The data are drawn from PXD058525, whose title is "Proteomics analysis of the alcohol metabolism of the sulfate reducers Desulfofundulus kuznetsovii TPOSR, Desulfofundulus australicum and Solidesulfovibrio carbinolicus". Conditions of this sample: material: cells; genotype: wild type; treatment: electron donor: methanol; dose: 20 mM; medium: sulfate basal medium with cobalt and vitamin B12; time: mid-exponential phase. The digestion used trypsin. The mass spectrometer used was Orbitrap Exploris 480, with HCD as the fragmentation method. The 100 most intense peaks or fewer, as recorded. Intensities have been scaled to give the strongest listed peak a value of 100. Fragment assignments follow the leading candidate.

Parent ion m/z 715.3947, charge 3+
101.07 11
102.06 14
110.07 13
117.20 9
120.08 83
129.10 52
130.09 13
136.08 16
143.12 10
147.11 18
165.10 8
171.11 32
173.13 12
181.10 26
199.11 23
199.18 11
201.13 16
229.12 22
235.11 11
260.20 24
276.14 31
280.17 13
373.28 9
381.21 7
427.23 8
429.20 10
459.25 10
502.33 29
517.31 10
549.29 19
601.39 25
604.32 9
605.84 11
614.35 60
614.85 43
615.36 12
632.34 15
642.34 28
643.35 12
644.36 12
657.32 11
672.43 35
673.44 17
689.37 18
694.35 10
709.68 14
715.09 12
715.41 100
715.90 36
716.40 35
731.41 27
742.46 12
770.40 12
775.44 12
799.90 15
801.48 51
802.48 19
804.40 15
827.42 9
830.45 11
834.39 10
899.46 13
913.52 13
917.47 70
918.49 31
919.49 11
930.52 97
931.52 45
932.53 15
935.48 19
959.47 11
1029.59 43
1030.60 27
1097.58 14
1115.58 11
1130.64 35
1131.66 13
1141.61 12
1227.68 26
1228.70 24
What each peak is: 147.11 is y1 +K; 260.20 is y2 +L; 373.28 is y3 +I; 502.33 is y4 +E; 601.39 is y5 +V; 672.43 is y6 +A; 801.48 is y7 +E; 930.52 is y8 +E; 1029.59 is y9 +V; 1130.64 is y10 +T; 1227.68 is y11 +P; 614.35 is y11++; 276.14 is b2 +FQ; 517.31 is b4 +KI; 632.34 is b5 +D; 731.41 is b6 +V; 917.47 is b8 +GE; 459.25 is b8++; 1115.58 is b10 +PT; 129.10 is y1-H2O; 130.09 is y1-NH3; 605.84 is y11-NH3++; 899.46 is b8-H2O; 1097.58 is b10-H2O; 549.29 is b10-H2O++; 143.12 is internal AV-CO; 171.11 is internal AV; 173.13 is internal TV-CO; 181.10 is internal PT-H2O; 199.11 is internal PT; 201.13 is internal TV; 229.12 is internal ID; 429.20 is internal VEEA; 101.07 is Q immonium; 102.06 is E immonium; 120.08 is F immonium; 918.49 is b8 isotope; 919.49 is b8 2nd isotope; 931.52 is y8 isotope; 932.53 is y8 2nd isotope; 1030.60 is y9 isotope
Peptide: FQKIDVGEPTVEEAVEILK [secure]
Mods: none; Elemental formula: C97H158N22O32; Monoisotopic mass: 2143.1413 Da; Precursor error: +9.8 ppm; Intensity explained: 63%; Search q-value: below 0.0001; Protein: ATP-dependent Clp protease ATP-binding subunit ClpA (clpA, A0A4P6HKV8); Measured neutral mass: 2143.162 Da; Stretches of unproven order: F1-Q2, K3-I4, G7-E8